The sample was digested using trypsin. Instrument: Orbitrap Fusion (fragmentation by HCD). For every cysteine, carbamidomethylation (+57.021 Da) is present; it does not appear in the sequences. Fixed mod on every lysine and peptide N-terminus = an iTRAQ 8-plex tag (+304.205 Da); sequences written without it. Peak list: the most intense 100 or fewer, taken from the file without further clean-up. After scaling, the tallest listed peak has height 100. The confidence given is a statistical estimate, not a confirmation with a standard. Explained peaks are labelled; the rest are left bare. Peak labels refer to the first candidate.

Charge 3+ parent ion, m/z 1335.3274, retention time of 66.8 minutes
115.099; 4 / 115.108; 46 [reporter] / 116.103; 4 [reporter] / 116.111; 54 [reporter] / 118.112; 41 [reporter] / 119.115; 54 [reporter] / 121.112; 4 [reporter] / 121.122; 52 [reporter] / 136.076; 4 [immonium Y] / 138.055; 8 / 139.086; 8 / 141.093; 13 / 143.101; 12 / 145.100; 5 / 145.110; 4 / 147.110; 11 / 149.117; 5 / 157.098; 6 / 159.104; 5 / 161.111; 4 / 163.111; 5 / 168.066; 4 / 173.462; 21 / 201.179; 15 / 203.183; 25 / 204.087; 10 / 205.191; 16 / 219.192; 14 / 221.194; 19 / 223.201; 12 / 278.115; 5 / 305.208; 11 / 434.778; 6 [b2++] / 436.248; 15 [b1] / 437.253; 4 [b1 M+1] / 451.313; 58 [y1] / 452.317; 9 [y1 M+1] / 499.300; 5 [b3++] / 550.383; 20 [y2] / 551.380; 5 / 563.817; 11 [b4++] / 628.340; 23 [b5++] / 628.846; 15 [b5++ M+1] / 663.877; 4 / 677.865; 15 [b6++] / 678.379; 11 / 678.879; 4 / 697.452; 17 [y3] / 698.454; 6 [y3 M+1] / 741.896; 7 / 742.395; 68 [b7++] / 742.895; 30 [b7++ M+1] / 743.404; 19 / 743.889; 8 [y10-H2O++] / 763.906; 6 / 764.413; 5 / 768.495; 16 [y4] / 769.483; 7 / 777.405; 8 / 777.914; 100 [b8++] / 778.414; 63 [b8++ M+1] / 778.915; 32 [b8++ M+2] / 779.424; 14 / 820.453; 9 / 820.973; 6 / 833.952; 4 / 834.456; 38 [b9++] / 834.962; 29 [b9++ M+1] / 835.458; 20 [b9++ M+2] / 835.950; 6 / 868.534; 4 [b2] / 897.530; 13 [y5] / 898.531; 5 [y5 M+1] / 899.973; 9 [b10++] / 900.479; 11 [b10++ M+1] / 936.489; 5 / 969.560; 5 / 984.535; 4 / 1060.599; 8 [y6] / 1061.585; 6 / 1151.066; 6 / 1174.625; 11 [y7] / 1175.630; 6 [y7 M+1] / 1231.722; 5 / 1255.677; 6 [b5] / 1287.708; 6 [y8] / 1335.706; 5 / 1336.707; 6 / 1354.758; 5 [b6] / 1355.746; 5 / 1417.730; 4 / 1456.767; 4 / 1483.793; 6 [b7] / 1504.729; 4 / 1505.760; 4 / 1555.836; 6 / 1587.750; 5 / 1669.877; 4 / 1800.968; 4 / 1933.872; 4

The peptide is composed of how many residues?
Residue count: 27.

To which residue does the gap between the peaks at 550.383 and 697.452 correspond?
The residue mass of phenylalanine (F) is 147.068, which matches the gap of 147.069.

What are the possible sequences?
* MKEEEVEALMAGQEDSNGCINYEAFVK 99%

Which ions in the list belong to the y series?
y1, y2, y3, y4, y5, y6, y7 and y8.

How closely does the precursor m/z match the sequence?
Taking 1335.3333 as the calculated m/z, the error equals -4.4 ppm.

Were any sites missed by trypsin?
The sequence shows 1: after K2.

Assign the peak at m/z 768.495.
The peak at m/z 768.495 is the ion y4, which here means the last 4 residues (AFVK), charge 1+.